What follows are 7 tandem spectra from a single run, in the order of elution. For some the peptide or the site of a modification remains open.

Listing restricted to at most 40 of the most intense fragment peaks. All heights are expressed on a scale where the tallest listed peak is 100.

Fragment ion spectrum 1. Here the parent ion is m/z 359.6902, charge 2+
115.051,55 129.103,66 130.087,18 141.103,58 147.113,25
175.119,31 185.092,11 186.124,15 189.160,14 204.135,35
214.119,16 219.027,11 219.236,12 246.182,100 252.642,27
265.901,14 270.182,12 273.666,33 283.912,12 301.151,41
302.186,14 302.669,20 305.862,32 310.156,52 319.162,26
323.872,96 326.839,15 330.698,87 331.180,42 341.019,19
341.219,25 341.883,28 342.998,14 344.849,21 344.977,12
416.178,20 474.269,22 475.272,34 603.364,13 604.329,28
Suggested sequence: NVSDGVK
Match probability: 0.85
Formula: C29H51N9O12; Explained intensity: 28%; Cleavages seen: 6 of 6; Protein: Mitochondrial nucleoid-associated protein 1 (MTNAP1, Q9BSJ5); Organism: Homo sapiens
Peak assignments: y1-H2O = 129.10; y1-NH3 = 130.09; y1 = 147.11; a2 = 186.12; b2 = 214.12; y2 = 246.18; b3 = 301.15; y6++ = 302.67; b4 = 416.18; y6 = 604.33

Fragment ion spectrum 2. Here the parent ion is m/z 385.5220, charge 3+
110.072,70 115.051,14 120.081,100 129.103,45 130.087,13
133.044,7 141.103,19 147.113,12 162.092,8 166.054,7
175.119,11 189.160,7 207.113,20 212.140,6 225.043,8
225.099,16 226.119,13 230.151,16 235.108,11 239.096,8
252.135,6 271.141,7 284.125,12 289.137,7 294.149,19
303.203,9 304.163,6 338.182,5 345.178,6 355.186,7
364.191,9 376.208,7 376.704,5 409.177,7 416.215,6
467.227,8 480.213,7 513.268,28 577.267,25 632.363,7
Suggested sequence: FSTK(gg)PADM(ox)K
Match probability: 0.95
Formula: C49H79N13O17S; Explained intensity: 57%; Cleavages seen: 6 of 8; Protein: Intraflagellar transport protein 172 homolog (IFT172, Q9UG01); Organism: Homo sapiens
Peak assignments: imm. F = 120.08; y1-H2O = 129.10; y1-NH3 = 130.09; y1 = 147.11; a2 = 207.11; y2-CH4SO = 230.15; b2 = 235.11; int PAD = 284.13; y5++ = 289.14; y2 = 294.15; y3-CH4SO = 345.18; p-CH4SO+++ = 364.19; y3 = 409.18; y4-CH4SO = 416.22; y4 = 480.21; y5-CH4SO = 513.27; y5 = 577.27

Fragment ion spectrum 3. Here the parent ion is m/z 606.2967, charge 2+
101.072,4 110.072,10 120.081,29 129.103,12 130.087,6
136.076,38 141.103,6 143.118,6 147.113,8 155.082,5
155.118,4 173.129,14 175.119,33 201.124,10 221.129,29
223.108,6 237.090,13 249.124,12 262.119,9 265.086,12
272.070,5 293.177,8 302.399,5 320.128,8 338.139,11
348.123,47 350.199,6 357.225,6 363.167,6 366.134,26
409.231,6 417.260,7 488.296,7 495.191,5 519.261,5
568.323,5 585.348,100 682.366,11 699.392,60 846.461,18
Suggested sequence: none found

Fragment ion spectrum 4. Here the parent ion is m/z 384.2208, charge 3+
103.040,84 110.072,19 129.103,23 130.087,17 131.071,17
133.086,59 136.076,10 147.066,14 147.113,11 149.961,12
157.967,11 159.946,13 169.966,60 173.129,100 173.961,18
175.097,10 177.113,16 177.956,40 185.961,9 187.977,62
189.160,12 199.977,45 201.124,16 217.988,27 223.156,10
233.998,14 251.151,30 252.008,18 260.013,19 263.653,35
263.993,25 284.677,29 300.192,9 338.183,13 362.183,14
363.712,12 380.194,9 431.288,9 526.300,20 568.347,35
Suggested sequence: unidentified

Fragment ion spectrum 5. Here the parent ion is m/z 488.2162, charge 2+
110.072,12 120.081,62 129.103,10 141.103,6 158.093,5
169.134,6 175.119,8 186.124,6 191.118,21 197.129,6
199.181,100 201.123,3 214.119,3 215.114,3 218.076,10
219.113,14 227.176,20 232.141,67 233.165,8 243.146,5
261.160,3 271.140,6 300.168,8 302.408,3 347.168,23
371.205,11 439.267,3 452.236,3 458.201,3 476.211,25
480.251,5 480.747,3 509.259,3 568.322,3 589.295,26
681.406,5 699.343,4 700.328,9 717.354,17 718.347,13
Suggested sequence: no confident match

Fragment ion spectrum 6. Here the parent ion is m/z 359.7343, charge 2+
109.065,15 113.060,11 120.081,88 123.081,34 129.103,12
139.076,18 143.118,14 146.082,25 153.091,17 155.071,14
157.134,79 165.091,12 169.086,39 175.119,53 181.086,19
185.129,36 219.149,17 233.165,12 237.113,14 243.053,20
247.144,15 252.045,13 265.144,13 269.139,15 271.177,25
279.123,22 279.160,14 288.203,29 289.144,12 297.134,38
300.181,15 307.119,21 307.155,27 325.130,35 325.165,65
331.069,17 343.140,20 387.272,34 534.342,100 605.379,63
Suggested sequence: no confident match

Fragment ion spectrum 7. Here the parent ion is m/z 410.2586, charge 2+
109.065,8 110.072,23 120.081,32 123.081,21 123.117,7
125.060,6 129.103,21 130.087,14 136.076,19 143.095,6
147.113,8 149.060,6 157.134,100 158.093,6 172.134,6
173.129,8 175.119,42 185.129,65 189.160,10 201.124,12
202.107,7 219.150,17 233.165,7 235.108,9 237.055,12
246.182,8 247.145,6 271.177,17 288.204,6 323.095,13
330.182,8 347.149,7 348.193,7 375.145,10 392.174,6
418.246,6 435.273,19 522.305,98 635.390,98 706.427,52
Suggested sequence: LAISFLR
Match probability: 0.95
Formula: C39H66N10O9; Explained intensity: 70%; Cleavages seen: 6 of 6; Protein: Endothelial PAS domain-containing protein 1 (EPAS1, Q99814); Organism: Homo sapiens
Peak assignments: imm. F = 120.08; a2 = 157.13; y1-NH3 = 158.09; int IS-CO = 173.13; y1 = 175.12; b2 = 185.13; int IS = 201.12; int SF = 235.11; y2-NH3 = 271.18; y2 = 288.20; int ISF-H2O = 330.18; int ISF = 348.19; y3-NH3 = 418.25; y3 = 435.27; y4 = 522.31; y5 = 635.39; y6 = 706.43

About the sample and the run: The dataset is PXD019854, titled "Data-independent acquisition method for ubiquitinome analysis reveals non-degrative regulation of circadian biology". Organism of origin: Homo sapiens. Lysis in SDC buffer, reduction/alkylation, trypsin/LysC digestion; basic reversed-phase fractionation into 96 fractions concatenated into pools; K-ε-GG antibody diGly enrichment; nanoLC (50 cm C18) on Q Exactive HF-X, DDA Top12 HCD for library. Sample details: strain: U2OS; material: cells; treatment: MG132 (proteasome inhibitor); dose: 10 µM; time: 4 h; medium: DMEM with 10% fetal bovine serum; extract: diGly (K-ε-GG) antibody enrichment; fraction: pool P1. Cleaved with trypsin. Fragmentation mode: HCD.